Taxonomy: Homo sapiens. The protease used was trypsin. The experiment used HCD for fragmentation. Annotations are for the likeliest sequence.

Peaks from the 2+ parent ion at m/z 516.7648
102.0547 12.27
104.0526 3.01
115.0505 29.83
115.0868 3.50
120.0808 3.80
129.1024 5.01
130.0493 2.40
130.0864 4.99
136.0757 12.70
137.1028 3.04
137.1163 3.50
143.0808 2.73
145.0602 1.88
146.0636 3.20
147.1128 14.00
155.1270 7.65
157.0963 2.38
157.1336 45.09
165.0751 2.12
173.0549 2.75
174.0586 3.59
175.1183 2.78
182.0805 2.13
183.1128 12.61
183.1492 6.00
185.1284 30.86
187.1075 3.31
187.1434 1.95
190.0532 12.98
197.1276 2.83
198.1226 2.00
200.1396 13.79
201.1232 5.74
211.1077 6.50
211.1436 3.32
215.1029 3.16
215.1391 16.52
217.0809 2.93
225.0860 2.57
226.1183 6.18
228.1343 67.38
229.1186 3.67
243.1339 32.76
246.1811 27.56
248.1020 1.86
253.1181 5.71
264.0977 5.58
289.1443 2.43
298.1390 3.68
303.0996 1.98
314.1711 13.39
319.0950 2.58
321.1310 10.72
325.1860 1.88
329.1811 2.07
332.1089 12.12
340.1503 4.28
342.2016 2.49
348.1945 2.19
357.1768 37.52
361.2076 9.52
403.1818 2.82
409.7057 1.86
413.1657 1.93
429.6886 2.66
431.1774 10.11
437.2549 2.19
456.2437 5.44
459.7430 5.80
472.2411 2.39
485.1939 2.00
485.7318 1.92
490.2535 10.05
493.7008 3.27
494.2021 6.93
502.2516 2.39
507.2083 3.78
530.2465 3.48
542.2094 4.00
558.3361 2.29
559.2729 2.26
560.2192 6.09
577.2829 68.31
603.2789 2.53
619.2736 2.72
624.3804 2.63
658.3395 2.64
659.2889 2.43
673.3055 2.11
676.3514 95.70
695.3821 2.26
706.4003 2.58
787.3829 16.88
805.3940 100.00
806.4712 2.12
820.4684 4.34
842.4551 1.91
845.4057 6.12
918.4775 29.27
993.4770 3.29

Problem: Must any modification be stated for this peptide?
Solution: Yes. To report: carbamylation on the N-terminus.

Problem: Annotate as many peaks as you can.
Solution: 147.1128 is y1 +K; 246.1811 is y2 +V; 361.2076 is y3 +D; 490.2535 is y4 +E; 577.2829 is y5 +S; 289.1443 is y5^2; 676.3514 is y6 +V; 805.3940 is y7 +E; 918.4775 is y8 +L; 459.7430 is y8^2; 115.0505 is b1 +(+43.01)-A; 228.1343 is b2 +L; 357.1768 is b3 +E; 456.2437 is b4 +V; 129.1024 is y1-18; 130.0864 is y1-17; 472.2411 is y4-18; 559.2729 is y5-18; 658.3395 is y6-18; 787.3829 is y7-18; 200.1396 is a2; 329.1811 is a3; 187.1075 is int VS; 201.1232 is int EV-28; 211.1077 is int EV-18; 215.1029 is int DV; 215.1391 is int LE-28; 217.0809 is int SE; 229.1186 is int EV; 243.1339 is int LE; 332.1089 is int SED; 342.2016 is int LEV; 431.1774 is int VSED; 102.0547 is imm. E

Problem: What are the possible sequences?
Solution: (+43.01)-ALEVSEDVK
Posterior probability: 99%

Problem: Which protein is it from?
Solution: Melanoma-associated antigen D2 (MAGED2, Q9UNF1), residues 48 to 56.

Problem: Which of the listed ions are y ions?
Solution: y1, y2, y3, y4, y5, y6, y7 and y8.

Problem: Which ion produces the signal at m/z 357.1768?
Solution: At m/z 357.1768 the ion is b3, which denotes the first 3 residues (ALE), charge 1+.